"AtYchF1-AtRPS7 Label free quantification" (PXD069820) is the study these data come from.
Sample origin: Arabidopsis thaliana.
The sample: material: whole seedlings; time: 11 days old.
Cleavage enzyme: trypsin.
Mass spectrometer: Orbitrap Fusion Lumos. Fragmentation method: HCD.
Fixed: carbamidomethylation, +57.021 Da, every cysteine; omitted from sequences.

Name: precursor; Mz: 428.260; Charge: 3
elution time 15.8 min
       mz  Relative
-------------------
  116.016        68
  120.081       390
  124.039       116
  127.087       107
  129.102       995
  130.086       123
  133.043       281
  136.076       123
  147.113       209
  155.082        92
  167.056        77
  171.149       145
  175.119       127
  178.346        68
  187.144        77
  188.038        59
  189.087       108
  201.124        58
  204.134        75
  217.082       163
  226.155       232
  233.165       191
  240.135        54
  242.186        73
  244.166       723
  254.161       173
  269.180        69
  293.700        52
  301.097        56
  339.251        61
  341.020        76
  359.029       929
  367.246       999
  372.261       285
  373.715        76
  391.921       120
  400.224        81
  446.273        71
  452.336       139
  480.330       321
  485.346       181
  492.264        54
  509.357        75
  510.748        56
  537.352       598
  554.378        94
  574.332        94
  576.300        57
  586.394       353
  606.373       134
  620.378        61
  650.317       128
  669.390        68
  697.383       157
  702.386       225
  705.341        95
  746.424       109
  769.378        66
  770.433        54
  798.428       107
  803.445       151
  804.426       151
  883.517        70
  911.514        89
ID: RPLLGCTIKPK
Confidence: confident
PTMs: only the fixed ones | Chemical formula: C57H103N17O14S | Monoisotopic mass: 1281.7591 Da | Intensity explained: 61% | Bond coverage: 9 of 10 | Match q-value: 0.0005
Peak assignments: 129.102 -> y1-H2O+ | 130.086 -> y1-NH3+ | 133.043 -> immonium C(cam) | 147.113 -> y1+ | 175.119 -> b3-H2O++ | 226.155 -> y2-H2O+ | 242.186 -> int(IK) | 244.166 -> y2+ | 254.161 -> b2+ | 269.180 -> b5++ | 293.700 -> y5++ | 339.251 -> a3+ | 367.246 -> b3+ | 372.261 -> y3+ | 373.715 -> y6++ | 452.336 -> a4+ | 480.330 -> b4+ | 485.346 -> y4+ | 509.357 -> a5+ | 537.352 -> b5+ | 586.394 -> y5+ | 669.390 -> a6+ | 697.383 -> b6+ | 746.424 -> y6+ | 770.433 -> a7+ | 798.428 -> b7+ | 803.445 -> y7+ | 883.517 -> a8+ | 911.514 -> b8+